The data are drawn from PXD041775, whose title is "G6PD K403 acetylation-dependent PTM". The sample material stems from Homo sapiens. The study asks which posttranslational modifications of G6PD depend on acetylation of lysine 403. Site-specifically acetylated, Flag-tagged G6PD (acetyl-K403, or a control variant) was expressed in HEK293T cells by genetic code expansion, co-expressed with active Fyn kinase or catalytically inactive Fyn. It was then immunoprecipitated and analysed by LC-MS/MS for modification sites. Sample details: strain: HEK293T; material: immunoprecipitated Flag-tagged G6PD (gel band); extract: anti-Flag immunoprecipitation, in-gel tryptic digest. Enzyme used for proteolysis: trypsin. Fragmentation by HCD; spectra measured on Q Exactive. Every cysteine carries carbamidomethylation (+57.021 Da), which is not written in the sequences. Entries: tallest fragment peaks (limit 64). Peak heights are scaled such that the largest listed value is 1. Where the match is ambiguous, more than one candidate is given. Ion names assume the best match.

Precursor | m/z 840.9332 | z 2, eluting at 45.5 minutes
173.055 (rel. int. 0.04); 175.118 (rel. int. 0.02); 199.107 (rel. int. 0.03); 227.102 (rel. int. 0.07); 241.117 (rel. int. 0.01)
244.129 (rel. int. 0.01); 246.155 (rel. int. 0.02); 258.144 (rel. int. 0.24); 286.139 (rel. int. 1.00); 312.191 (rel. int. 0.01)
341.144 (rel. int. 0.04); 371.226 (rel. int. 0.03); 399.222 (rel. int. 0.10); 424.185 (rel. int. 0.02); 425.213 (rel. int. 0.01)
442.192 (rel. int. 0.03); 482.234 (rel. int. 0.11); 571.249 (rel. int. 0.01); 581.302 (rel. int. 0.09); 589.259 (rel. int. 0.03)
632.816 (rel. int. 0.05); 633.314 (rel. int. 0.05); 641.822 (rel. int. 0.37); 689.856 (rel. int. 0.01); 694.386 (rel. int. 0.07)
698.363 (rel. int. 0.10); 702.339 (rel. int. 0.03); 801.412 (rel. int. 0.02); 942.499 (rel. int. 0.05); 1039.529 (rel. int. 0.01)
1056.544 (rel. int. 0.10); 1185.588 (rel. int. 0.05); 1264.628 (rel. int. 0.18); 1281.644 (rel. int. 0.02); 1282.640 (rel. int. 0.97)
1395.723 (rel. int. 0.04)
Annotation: nothing assigned
Call: unassigned